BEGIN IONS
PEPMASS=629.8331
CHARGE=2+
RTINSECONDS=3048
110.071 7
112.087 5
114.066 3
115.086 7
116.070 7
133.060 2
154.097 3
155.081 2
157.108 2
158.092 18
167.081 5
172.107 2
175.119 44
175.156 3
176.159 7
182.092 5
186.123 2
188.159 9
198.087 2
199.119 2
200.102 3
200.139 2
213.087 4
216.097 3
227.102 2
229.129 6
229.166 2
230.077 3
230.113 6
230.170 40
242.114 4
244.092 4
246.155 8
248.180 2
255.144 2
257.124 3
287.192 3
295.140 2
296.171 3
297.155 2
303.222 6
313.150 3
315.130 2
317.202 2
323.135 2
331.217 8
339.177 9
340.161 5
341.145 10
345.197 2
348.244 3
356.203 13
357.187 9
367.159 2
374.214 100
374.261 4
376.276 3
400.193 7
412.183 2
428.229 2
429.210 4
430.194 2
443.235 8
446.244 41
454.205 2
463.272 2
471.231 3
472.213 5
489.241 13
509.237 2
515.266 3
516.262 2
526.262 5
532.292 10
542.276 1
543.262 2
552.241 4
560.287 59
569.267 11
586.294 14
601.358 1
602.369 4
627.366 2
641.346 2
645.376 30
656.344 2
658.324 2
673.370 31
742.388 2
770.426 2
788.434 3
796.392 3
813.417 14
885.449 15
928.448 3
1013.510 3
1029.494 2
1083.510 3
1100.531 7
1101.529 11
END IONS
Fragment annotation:
ion	m/z
y1	175.119
y2	246.155
y3	374.214
y4	489.241
y5	586.294
y7	813.417
y8	928.448
b1	331.217
b2	446.244
b3	560.287
b4	673.370
b5	770.426
b6	885.449
b7	1013.510
y1-H2O	157.108
y1-NH3	158.092
y2-NH3	229.129
y3-H2O	356.203
y3-NH3	357.187
y4-H2O	471.231
y4-NH3	472.213
y5-NH3	569.267
y7-NH3	796.392
b2-H2O	428.229
b3-H2O	542.276
b3-NH3	543.262
b4-NH3	656.344
a1	303.222
a3	532.292
a4	645.376
internal-QA-CO	172.107
internal-QA	200.102
internal-PN(+0.98)	213.087
internal-N(+0.98)Q-CO	216.097
internal-DN	230.077
internal-N(+0.98)Q	244.092
internal-N(+0.98)QA	315.130
internal-PN(+0.98)Q	341.145
internal-PN(+0.98)QA	412.183
R-NH3 immonium	112.087
cleaved tag	230.170
Proposed peptide: (+229.16)-TDNLPN(+0.98)QAR
Match probability: 0.99
Other possibilities: none
Formula: C49[13C]4H88N15[15N]O19 | Monoisotopic mass: 1257.6516 Da | Precursor mass error: +0.0 ppm | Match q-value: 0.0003 | Organism: Homo sapiens | Neutral mass: 1257.652 Da | Order not shown by the fragments: none

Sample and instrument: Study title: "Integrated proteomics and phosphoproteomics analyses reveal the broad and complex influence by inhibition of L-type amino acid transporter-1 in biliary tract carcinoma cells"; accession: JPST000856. The biological source of the sample is Homo sapiens. Four biliary tract cancer cell lines were treated with the LAT1-specific inhibitor JPH203 to examine changes in protein expression and phosphorylation signalling. Treated and control samples of each cell line were labelled with tandem mass tags and analysed as whole proteome and as IMAC-enriched phosphoproteome, each labelled set split into several fractions. Recorded for this sample: strain: KKU-213; material: biliary tract cancer cells; extract: whole proteome. The proteins were cleaved with trypsin. Recorded on Q Exactive.